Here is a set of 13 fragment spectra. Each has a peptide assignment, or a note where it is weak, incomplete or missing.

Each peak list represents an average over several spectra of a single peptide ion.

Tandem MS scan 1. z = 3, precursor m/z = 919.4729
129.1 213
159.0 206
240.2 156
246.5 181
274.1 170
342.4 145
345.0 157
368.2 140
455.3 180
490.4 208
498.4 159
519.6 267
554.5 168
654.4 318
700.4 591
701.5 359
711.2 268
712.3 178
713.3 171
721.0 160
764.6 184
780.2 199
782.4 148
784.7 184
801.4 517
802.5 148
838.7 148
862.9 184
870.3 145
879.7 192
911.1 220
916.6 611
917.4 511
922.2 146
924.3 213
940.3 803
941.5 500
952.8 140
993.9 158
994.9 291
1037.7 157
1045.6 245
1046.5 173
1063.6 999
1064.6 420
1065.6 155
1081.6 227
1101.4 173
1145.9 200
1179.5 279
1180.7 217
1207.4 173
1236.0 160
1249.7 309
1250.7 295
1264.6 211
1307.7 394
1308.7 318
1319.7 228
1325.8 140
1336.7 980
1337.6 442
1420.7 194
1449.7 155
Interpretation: IGHFELNEPAAQISWFDTPLTLTR
Confidence in the match: 99%
Other candidates: none
Peak assignments: [(1063.6, "y9"), (1336.7, "y11"), (940.3, "b8"), (916.6, "y8"), (700.4, "y6"), (801.4, "y7"), (941.5, "b8 isotope"), (1337.6, "y11 isotope"), (1064.6, "y9 isotope"), (1307.7, "b12"), (1308.7, "b12 isotope"), (654.4, "b12++"), (1249.7, "y10"), (1250.7, "y10 isotope"), (1179.5, "b11"), (711.2, "b13++"), (519.6, "b9++"), (1045.6, "y9-H2O"), (1319.7, "y11-NH3"), (1180.7, "b11 isotope"), (490.4, "y4"), (159.0, "Imm-W"), (1420.7, "b13"), (862.9, "y22+++"), (455.3, "b4"), (1046.5, "y9-H2O isotope"), (1449.7, "y12"), (802.5, "y7 isotope")]

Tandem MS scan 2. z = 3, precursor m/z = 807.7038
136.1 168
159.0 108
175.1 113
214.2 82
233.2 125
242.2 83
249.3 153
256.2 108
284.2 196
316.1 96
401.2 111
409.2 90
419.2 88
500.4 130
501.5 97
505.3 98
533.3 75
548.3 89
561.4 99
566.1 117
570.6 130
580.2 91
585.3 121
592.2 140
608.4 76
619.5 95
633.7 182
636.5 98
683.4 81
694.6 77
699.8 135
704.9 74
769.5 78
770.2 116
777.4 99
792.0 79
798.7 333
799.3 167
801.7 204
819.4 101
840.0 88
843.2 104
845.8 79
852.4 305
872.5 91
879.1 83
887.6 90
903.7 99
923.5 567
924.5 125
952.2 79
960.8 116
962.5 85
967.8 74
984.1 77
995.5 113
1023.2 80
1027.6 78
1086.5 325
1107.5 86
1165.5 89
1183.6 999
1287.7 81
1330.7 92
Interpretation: GNPWFAFGLTM(ox)PYASEANFER
Confidence in the match: 90%
Other candidates: none
Peak assignments: [(1183.6, "y10"), (923.5, "y8"), (1086.5, "y9"), (852.4, "y7"), (136.1, "Imm-Y"), (592.2, "y10++"), (924.5, "y8 isotope"), (585.3, "b5-NH3"), (175.1, "y1"), (159.0, "Imm-W"), (636.5, "y5"), (1330.7, "y11"), (1165.5, "y10-H2O"), (548.3, "y4-NH3"), (962.5, "a9"), (984.1, "y17++")]

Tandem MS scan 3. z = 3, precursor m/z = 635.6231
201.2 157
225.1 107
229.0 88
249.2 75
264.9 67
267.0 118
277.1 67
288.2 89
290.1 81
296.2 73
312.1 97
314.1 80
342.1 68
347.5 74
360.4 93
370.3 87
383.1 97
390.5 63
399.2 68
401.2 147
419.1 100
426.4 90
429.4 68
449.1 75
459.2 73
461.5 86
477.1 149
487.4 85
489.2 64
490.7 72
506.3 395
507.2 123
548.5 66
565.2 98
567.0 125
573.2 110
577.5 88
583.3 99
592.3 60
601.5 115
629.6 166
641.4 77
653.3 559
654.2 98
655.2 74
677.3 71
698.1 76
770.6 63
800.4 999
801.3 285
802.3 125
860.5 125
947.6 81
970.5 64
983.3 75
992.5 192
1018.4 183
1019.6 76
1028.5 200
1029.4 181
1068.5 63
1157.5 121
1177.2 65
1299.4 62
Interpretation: EAAESLFEN(deam)LFFSEDR
Confidence in the match: 99%
Other candidates: none
Peak assignments: [(800.4, "y6"), (653.3, "y5"), (506.3, "y4"), (801.3, "y6 isotope"), (1028.5, "y8"), (992.5, "b9"), (201.2, "b2"), (401.2, "b4"), (507.2, "y4 isotope"), (1157.5, "y9"), (601.5, "b6"), (419.1, "y3"), (583.3, "b6-H2O"), (654.2, "y5 isotope"), (383.1, "b4-H2O"), (290.1, "y2")]

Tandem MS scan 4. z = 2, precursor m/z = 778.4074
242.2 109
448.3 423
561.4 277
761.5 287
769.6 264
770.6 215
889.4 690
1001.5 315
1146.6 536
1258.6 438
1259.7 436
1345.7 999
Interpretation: PLSLQQEAQIADSR
Confidence in the match: 90%
Other candidates: none
Peak assignments: [(1345.7, "y12"), (889.4, "y8"), (1258.6, "y11"), (1259.7, "y11 isotope"), (448.3, "y4"), (561.4, "y5"), (769.6, "precursor-H2O++")]

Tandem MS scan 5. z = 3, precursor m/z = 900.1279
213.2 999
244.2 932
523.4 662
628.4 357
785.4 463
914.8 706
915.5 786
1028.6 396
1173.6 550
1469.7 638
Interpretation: ETVEALNLPVVC(cam)SLM(ox)GLGAFPATHR
Confidence in the match: 60%
Other candidates: none
Peak assignments: [(213.2, "b2-H2O"), (914.8, "y17++"), (1173.6, "y11"), (1028.6, "y19++")]

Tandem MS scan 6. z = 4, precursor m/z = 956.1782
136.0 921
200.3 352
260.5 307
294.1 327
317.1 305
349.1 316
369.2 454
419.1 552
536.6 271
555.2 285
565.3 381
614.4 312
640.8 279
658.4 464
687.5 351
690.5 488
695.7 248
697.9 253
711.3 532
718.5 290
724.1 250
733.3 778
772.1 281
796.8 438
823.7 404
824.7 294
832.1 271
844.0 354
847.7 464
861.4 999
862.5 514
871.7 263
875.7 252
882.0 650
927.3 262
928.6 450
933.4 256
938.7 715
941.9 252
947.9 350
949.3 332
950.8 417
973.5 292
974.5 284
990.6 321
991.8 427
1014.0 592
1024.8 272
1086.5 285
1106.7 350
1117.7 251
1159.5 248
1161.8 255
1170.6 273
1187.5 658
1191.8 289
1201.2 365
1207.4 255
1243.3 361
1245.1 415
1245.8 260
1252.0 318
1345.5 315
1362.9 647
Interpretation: KGETQINSDLTGYGQWEYNFQGNNSEGADAQTGNK
Confidence in the match: 90%
Other candidates: none
Peak assignments: [(861.4, "y9"), (136.0, "Imm-Y"), (733.3, "y7"), (1187.5, "b11"), (419.1, "y4"), (862.5, "y9 isotope"), (796.8, "b15++"), (990.6, "y10"), (973.5, "b9"), (1086.5, "b10"), (1170.6, "b11-NH3 or y21-H2O++"), (1159.5, "a11")]

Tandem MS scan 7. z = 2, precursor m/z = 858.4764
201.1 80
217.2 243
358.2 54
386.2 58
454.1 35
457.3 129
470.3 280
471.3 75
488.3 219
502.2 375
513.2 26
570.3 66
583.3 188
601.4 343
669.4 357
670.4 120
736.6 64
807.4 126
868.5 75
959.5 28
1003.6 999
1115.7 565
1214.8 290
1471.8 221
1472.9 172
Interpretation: LMGAEVIPVHSGSATL(+6)K
Confidence in the match: 90%
Other candidates: none
Peak assignments: [(1115.7, "y11"), (502.2, "b5"), (669.4, "y7"), (601.4, "b6"), (1214.8, "y12"), (217.2, "a2"), (1471.8, "y15"), (583.3, "b6-H2O"), (1472.9, "y15 isotope"), (670.4, "y7 isotope"), (736.6, "y15++")]

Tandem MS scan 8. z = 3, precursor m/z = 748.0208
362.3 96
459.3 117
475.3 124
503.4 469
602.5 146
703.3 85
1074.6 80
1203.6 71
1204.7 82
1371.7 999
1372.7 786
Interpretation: MTQPMPGKPAEDAENELDIR
Confidence in the match: 60%
Other candidates: none
Peak assignments: [(1371.7, "y12"), (1372.7, "y12 isotope"), (602.5, "y10++"), (1074.6, "y9"), (1203.6, "y10")]

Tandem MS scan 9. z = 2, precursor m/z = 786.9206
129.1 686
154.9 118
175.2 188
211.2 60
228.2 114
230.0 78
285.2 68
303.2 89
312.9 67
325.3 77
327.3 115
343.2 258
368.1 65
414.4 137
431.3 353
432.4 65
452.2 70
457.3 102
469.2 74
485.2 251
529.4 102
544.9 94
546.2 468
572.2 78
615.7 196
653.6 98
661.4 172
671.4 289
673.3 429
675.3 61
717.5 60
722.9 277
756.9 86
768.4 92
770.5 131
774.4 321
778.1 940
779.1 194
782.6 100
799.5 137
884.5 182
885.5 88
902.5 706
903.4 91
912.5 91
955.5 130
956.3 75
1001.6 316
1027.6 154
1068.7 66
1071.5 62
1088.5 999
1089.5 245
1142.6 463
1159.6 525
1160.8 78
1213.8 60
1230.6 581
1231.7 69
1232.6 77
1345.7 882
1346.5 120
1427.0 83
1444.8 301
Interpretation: KVDAASVQLDDKQR
Confidence in the match: 99%
Other candidates: none
Peak assignments: [(1088.5, "y9"), (778.1, "precursor-H2O++"), (1345.7, "y12"), (902.5, "y7"), (1230.6, "y11"), (1159.6, "y10"), (546.2, "y4"), (1142.6, "b11"), (673.3, "y12++"), (431.3, "y3"), (774.4, "y6"), (1001.6, "y8"), (1444.8, "y13"), (671.4, "b7"), (722.9, "y13++"), (343.2, "b3"), (485.2, "b5"), (1089.5, "y9 isotope"), (615.7, "y11++"), (175.2, "y1"), (884.5, "y7-H2O or a9"), (661.4, "y5"), (1027.6, "b10"), (799.5, "b8"), (1346.5, "y12 isotope"), (228.2, "b2"), (457.3, "a5"), (544.9, "y9++"), (903.4, "y7 isotope"), (912.5, "b9"), (303.2, "y2"), (572.2, "b6"), (1160.8, "y10 isotope"), (325.3, "b3-H2O"), (1231.7, "y11 isotope"), (285.2, "y2-H2O"), (432.4, "y3 isotope"), (1071.5, "y9-NH3"), (211.2, "b2-NH3"), (1213.8, "y11-NH3")]

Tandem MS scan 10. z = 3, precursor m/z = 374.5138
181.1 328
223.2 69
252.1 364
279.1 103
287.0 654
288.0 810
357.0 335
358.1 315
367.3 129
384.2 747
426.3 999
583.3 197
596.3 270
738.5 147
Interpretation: DMHAAGINHR
Confidence in the match: 90%
Other candidates: none
Peak assignments: [(426.3, "y3"), (384.2, "b3"), (596.3, "y5"), (583.3, "b6"), (738.5, "y7"), (223.2, "y6+++")]

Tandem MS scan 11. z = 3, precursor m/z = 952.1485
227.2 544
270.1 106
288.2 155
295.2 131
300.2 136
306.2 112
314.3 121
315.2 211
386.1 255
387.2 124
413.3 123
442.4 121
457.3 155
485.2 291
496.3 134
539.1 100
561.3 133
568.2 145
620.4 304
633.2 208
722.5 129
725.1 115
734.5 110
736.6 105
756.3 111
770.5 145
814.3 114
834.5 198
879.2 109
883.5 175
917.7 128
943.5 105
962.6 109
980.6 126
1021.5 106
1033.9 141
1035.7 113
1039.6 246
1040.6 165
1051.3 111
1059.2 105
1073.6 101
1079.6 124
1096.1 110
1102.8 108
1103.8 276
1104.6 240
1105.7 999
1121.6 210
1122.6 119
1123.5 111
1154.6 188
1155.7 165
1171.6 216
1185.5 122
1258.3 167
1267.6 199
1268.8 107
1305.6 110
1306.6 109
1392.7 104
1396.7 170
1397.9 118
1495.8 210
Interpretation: ILLSSMPGC(cam)AVTEVEIDGVL(+6)HEYSTK
Confidence in the match: 90%
Other candidates: none
Peak assignments: [(1105.7, "y20++"), (227.2, "b2"), (1039.6, "y9"), (1495.8, "y13"), (1267.6, "y11"), (1154.6, "y10"), (883.5, "y7"), (1396.7, "y12"), (1258.3, "y23++"), (1040.6, "y9 isotope"), (1155.7, "y10 isotope"), (496.3, "b5-H2O"), (314.3, "y5++"), (442.4, "y7++"), (1397.9, "y12 isotope"), (1268.8, "y11 isotope")]

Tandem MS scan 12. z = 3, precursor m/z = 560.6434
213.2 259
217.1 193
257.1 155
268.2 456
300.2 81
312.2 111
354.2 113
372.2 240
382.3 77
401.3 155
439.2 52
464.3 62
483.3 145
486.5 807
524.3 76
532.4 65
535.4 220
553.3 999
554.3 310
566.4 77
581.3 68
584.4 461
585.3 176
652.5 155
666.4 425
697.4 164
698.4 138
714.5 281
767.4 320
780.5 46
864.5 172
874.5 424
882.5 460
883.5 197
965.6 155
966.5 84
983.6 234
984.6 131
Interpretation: LVQQDLTDTLATL(+6)DK
Confidence in the match: 99%
Other candidates: none
Peak assignments: [(553.3, "y5"), (584.4, "b5"), (882.5, "y8"), (666.4, "y6"), (767.4, "y7 or b14++"), (554.3, "y5 isotope"), (213.2, "b2"), (983.6, "y9"), (535.4, "y5-H2O"), (883.5, "y8 isotope"), (585.3, "b5 isotope"), (864.5, "y8-H2O"), (697.4, "b6"), (483.3, "y9-H2O++"), (984.6, "y9 isotope"), (566.4, "b5-H2O"), (464.3, "y4-H2O"), (780.5, "b7-H2O")]

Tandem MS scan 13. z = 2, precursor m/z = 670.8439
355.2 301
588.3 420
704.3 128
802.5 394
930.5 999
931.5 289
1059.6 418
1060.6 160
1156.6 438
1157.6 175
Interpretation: AIPEGAVDN(deam)GQLR
Confidence in the match: 90%
Other candidates: none
Peak assignments: [(930.5, "y9"), (1156.6, "y11"), (588.3, "y5"), (1059.6, "y10"), (802.5, "y7"), (931.5, "y9 isotope"), (1157.6, "y11 isotope"), (1060.6, "y10 isotope")]

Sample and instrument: Taxonomy: Escherichia coli. Ion dissociation was performed by HCD. Fragment masses are of low resolution, good to about 0.5 m/z.